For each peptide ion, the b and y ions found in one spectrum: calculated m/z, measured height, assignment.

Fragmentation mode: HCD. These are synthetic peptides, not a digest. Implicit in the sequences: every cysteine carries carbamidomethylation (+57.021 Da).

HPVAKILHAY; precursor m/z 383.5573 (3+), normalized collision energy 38
235.119: 100 = b2
182.081: 69 = y1
390.177: 59 = y3
334.187: 34 = b3
405.224: 24 = b4
503.261: 16 = y4
253.118: 15 = y2
380.247: 9 = b7²⁺
759.488: 8 = b7
323.705: 6 = b6²⁺
646.404: 5 = b6
533.319: 5 = b5
616.345: 5 = y5
815.477: 4 = y7
744.440: 2 = y6
267.163: 2 = b5²⁺
448.777: 2 = b8²⁺
914.546: 2 = y8
372.724: 1 = y6²⁺
408.242: 1 = y7²⁺

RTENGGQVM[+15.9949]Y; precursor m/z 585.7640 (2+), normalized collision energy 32
743.343: 100 = b7
842.411: 82 = b8
329.117: 38 = y2
182.081: 15 = y1
615.284: 15 = b6
989.447: 15 = b9
372.175: 12 = b7²⁺
501.242: 8 = b4
421.709: 7 = b8²⁺
558.263: 6 = b5
387.199: 5 = b3
428.185: 5 = y3
308.146: 4 = b6²⁺

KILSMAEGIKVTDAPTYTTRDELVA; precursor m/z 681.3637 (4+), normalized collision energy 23
845.444: 100 = b23³⁺
807.749: 41 = b22³⁺
878.467: 19 = b24³⁺
189.123: 10 = y2
729.405: 9 = b14²⁺
904.473: 4 = y8
828.455: 4 = b16²⁺
726.393: 3 = b20³⁺
693.887: 3 = b13²⁺
640.676: 2 = b18³⁺
803.426: 2 = y7
943.528: 2 = b9
633.322: 2 = y11²⁺
302.207: 1 = y3

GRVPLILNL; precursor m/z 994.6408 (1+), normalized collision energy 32
214.130: 100 = b2
313.198: 85 = b3
682.450: 83 = y6
863.546: 51 = b8
636.419: 42 = b6
749.503: 35 = b7
523.335: 22 = b5
781.518: 21 = y7
246.145: 21 = y2

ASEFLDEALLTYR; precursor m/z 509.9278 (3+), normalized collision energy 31
552.314: 100 = y4
665.398: 60 = y5
439.230: 46 = y3
175.119: 30 = y1
159.076: 29 = b2
980.505: 23 = y8
736.435: 23 = y6
338.182: 18 = y2
435.187: 18 = b4
288.119: 17 = b3
792.341: 14 = b7
663.298: 13 = b6
548.271: 12 = b5
865.478: 9 = y7
220.119: 6 = y3²⁺
1093.589: 6 = y9

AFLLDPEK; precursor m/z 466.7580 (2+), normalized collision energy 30
714.403: 100 = y6
373.208: 60 = y3
219.113: 54 = b2
601.319: 47 = y5
147.113: 35 = y1
488.235: 23 = y4
332.197: 14 = b3
431.239: 10 = y7²⁺
861.472: 8 = y7
357.705: 4 = y6²⁺

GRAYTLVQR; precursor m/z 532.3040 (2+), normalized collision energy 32
175.119: 100 = y1
850.478: 55 = y7
761.430: 45 = b7
616.378: 40 = y5
662.362: 39 = b6
214.130: 33 = b2
779.441: 29 = y6
889.489: 28 = b8
303.178: 15 = y2
402.246: 15 = y3
515.330: 13 = y4
549.278: 12 = b5
285.167: 8 = b3
503.793: 7 = y8²⁺
381.219: 5 = b7²⁺
448.230: 4 = b4
331.685: 4 = b6²⁺
390.224: 1 = y6²⁺
445.248: 1 = b8²⁺
275.143: 1 = b5²⁺
258.169: 1 = y4²⁺
425.743: 1 = y7²⁺

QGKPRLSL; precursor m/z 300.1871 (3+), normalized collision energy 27
585.372: 100 = y5
132.102: 28 = y1
384.230: 17 = b7²⁺
219.134: 13 = y2
488.319: 10 = y4
340.714: 3 = b6²⁺
411.235: 2 = b4
186.087: 2 = b2
293.190: 2 = y5²⁺
284.172: 2 = b5²⁺
713.467: 1 = y6

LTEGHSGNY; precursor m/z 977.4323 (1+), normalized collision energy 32
538.262: 100 = b5
625.294: 69 = b6
577.237: 52 = y5
634.258: 42 = y6
796.358: 42 = b8
763.301: 24 = y7
682.315: 18 = b7
864.348: 17 = y8
440.178: 7 = y4

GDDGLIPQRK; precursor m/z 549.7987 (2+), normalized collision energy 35
528.325: 100 = y4
641.409: 25 = y5
458.188: 17 = b5
147.113: 16 = y1
288.083: 10 = b3
463.775: 10 = y8²⁺
811.515: 7 = y7
345.104: 7 = b4
173.056: 6 = b2
406.261: 5 = y7²⁺
521.288: 4 = y9²⁺
571.272: 4 = b6

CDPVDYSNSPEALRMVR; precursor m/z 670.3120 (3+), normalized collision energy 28
867.436: 100 = y15²⁺
769.375: 65 = y13²⁺
711.862: 35 = y12²⁺
276.065: 25 = b2
818.909: 24 = y14²⁺
630.330: 19 = y11²⁺
373.118: 5 = b3
175.119: 5 = y1
586.814: 4 = y10²⁺
924.949: 3 = y16²⁺
373.229: 2 = y6²⁺
587.213: 2 = b5
486.276: 1 = y8²⁺
529.792: 1 = y9²⁺

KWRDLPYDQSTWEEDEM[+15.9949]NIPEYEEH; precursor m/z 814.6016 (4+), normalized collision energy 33
156.077: 100 = y1
803.321: 47 = y6
402.164: 13 = y6²⁺
975.437: 8 = b15²⁺
577.225: 8 = y4
788.881: 6 = b12²⁺
285.119: 6 = y2
1074.537: 5 = b8
699.394: 5 = b5
414.162: 5 = y3
537.772: 5 = b8²⁺
916.405: 5 = y7
706.268: 5 = y5
853.402: 5 = b13²⁺
586.310: 4 = b4
917.923: 4 = b14²⁺

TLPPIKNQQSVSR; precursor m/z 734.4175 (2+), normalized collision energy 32
627.352: 100 = y11²⁺
578.825: 8 = y10²⁺
1156.643: 7 = y10
1253.696: 6 = y11
818.411: 4 = y7
215.139: 3 = b2
946.506: 3 = y8
1059.591: 1 = y9
473.757: 1 = y8²⁺
530.299: 1 = y9²⁺
704.369: 1 = y6
175.119: 1 = y1
576.310: 1 = y5
312.192: 1 = b3
683.894: 1 = y12²⁺
361.219: 1 = y3
262.151: 1 = y2
448.251: 1 = y4

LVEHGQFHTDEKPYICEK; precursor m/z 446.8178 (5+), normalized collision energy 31
809.386: 100 = y6
405.197: 88 = y6²⁺
630.293: 80 = y15³⁺
549.270: 54 = y4
436.186: 53 = y3
641.803: 42 = y10²⁺
584.607: 40 = y14³⁺
240.134: 39 = b4²⁺
712.333: 34 = y5
147.113: 33 = y1
533.766: 23 = y8²⁺
591.279: 22 = y9²⁺
710.332: 13 = y11²⁺
276.155: 12 = y2
525.262: 11 = b9²⁺
213.160: 11 = b2
673.307: 10 = y16³⁺
876.406: 10 = y14²⁺
783.867: 8 = y12²⁺
536.283: 4 = b5
473.891: 4 = y11³⁺
506.916: 4 = b13³⁺
316.828: 4 = b8³⁺
1181.551: 4 = y9
1282.598: 3 = y10